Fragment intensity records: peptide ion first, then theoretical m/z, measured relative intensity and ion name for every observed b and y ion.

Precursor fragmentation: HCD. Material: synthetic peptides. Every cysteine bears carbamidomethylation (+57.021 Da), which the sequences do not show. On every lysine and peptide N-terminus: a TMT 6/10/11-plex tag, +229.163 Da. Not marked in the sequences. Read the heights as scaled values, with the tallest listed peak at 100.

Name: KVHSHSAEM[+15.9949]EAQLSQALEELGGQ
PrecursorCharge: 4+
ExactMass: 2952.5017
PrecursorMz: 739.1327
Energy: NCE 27
mz_array: [147.076,204.098,261.119,374.203,494.603,503.246,537.617,561.296,603.361,603.982,632.289,641.677,667.883,670.688,713.374,737.053,741.400,745.373,774.747,805.922,816.410,817.762,841.440,860.776,898.470,905.470,917.478,936.485,944.468,962.012,1005.528,1069.557,1105.075,1161.617]
intensity_array: [44,25,28,19,4,7,16,23,2,58,4,32,4,12,23,100,4,4,14,7,4,23,14,28,4,18,4,4,2,12,5,5,5,2]
ann: ["y1","y2","y3","y4","b9³⁺","y5","b10³⁺","b11³⁺","b7²⁺","b12³⁺","y6","b13³⁺","b8²⁺","b14³⁺","b15³⁺","b16³⁺","b9²⁺","y7","b17³⁺","b10²⁺","y8","b18³⁺","b11²⁺","b19³⁺","b20³⁺","b12²⁺","b21³⁺","b22³⁺","y9","b13²⁺","b14²⁺","b15²⁺","b16²⁺","b17²⁺"]

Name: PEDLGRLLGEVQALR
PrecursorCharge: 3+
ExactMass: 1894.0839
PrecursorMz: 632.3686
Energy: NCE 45
mz_array: [175.119,288.203,359.240,449.253,456.266,487.299,505.795,562.337,571.292,577.854,586.367,590.848,606.365,655.369,662.907,684.377,704.904,715.410,720.420,741.398,768.933,772.431,784.941,860.993,885.515,897.499,998.599,1123.667,1309.731,1408.800,1536.858]
intensity_array: [90,9,11,10,20,10,3,4,100,1,28,10,3,63,37,18,10,9,6,14,16,55,1,10,39,1,29,3,5,2,2]
ann: ["y1","y2","y3","b6²⁺","b2","y4","b7²⁺","b8²⁺","b3","y10²⁺","y5","b9²⁺","y11²⁺","b10²⁺","y12²⁺","b4","b11²⁺","y6","y13²⁺","b5","b12²⁺","y7","y14²⁺","b14²⁺","y8","b6","y9","b8","b10","b11","b12"]

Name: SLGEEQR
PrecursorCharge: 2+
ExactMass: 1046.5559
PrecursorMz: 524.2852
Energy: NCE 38
mz_array: [175.119,303.178,317.202,430.286,432.220,487.308,616.350,618.284,731.368,745.393]
intensity_array: [100,88,23,13,26,19,68,10,12,71]
ann: ["y1","y2","b1","b2","y3","b3","b4","y5","y6","b5"]

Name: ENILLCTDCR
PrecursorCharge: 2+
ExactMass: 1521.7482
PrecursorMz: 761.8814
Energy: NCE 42
mz_array: [175.119,335.150,359.213,450.177,473.256,551.224,586.340,699.424,711.255,812.508,824.339,937.423,972.539,1050.507,1164.550,1188.613]
intensity_array: [22,100,31,3,60,2,45,32,4,9,4,5,2,3,4,1]
ann: ["y1","y2","b1","y3","b2","y4","b3","b4","y5","b5","y6","y7","b6","y8","y9","b8"]

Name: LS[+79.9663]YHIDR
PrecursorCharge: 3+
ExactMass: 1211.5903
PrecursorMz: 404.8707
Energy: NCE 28
mz_array: [175.119,270.648,290.146,343.254,352.180,403.230,405.691,540.289]
intensity_array: [27,35,26,4,5,100,1,14]
ann: ["y1","y4²⁺","y2","b1","y5²⁺","y3","b4²⁺","y4"]

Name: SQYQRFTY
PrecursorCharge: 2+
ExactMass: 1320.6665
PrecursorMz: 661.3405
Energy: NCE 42
mz_array: [182.081,283.129,317.202,445.261,446.746,570.804,586.298,608.324,714.357,736.383,877.420,1005.479]
intensity_array: [28,19,35,100,34,6,8,68,8,36,12,10]
ann: ["y1","y2","b1","b2","b5²⁺","b7²⁺","y4","b3","y5","b4","y6","y7"]